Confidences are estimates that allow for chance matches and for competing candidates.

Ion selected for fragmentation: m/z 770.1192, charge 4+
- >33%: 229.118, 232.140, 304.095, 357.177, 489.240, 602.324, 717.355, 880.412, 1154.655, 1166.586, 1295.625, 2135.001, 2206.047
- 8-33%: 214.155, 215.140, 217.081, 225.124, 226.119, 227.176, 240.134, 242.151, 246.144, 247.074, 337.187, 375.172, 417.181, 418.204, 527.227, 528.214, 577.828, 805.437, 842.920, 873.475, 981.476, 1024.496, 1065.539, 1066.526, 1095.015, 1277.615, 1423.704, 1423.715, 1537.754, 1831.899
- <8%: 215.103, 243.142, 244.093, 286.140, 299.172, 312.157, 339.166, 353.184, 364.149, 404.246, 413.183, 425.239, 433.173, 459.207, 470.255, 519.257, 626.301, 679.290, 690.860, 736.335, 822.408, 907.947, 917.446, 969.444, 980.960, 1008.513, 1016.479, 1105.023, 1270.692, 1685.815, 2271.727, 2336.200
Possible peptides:
1) DIQLGMDVASSEFFNKETGKYDLAGEGR, probability 99%
Elemental formula: C133H205N35O47S
Bond coverage: 21 of 27
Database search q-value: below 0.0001
Protein match: Enolase (eno, A0A0B6AWN1)
Protein's organism: Priestia megaterium
Observed mass: 3076.448 Da
Peak identities:
* 602.324 = y6
* 2206.047 = y20
* 880.412 = y8
* 304.095 = GMD internal
* 1166.586 = y11
* 357.177 = b3
* 229.118 = b2
* 2135.001 = y19
* 232.140 = y2
* 1295.625 = y12
* 489.240 = y5
* 717.355 = y7
* 418.204 = y4
* 1537.754 = y14
* 1065.539 = y10
* 1831.899 = y16
* 1423.715 = y13
* 1024.496 = y18++
* 214.155 = IQ-CO internal
* 247.074 = MD internal
* 417.181 = LGMD internal
* 242.151 = IQ internal
* 1277.615 = y12-H2O
* 1095.015 = y20-NH3++
* 842.920 = y15++
* 217.081 = SE internal
* 1008.513 = y9
* 215.103 = DV internal
* 286.140 = DVA internal
* 519.257 = FNKE internal
* 299.172 = QLG internal
* 364.149 = SEF internal
* 907.947 = y16-NH3++
* 470.255 = b4
* 980.960 = y17++
* 244.093 = GEG internal
* 339.166 = b3-H2O

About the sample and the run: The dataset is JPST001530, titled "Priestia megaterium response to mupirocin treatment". Sampled organism(s): Priestia megaterium NBRC 15308 = ATCC 14581. Experimental condition: strain: NBRC 15308 (ATCC 14581). The digest was prepared with trypsin. Spectra from Q Exactive.